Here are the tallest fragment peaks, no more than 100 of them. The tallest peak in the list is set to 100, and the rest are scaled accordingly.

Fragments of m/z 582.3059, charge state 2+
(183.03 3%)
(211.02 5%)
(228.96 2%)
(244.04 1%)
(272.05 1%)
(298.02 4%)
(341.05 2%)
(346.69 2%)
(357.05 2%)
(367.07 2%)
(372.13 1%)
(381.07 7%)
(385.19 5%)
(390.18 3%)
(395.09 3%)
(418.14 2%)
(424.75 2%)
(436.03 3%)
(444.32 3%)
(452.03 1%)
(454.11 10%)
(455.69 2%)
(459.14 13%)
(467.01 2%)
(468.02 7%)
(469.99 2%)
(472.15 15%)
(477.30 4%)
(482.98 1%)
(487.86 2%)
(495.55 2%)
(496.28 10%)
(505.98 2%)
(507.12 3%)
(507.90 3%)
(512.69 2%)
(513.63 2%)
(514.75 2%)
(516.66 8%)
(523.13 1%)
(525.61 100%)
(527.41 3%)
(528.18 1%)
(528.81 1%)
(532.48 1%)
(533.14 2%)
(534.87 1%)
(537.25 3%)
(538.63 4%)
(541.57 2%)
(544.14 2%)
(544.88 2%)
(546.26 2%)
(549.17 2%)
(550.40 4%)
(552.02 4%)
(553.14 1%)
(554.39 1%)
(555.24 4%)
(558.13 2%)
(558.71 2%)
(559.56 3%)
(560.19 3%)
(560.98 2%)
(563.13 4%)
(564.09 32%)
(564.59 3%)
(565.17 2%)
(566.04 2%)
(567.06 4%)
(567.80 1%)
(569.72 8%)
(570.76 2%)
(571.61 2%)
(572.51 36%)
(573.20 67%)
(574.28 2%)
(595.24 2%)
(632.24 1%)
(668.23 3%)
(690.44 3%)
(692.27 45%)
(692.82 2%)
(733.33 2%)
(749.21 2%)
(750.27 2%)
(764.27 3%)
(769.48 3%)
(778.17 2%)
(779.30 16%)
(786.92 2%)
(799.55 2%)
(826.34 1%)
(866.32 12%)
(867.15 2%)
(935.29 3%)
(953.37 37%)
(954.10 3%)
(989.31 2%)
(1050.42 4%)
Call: EEAAYQLALR (confidence 30%)
Precursor neutral mass: 1162.597 Da
Fragment assignments: prec-H2O++ 573.20, b6 692.27, b5 564.09, y4 472.15, y4-H2O 454.11, b5-H2O 546.26

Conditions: Material from Homo sapiens was analysed. Protease used: trypsin. Analysis was carried out on LTQ Orbitrap Velos. MS2 resolution: low (0.5 m/z tolerance).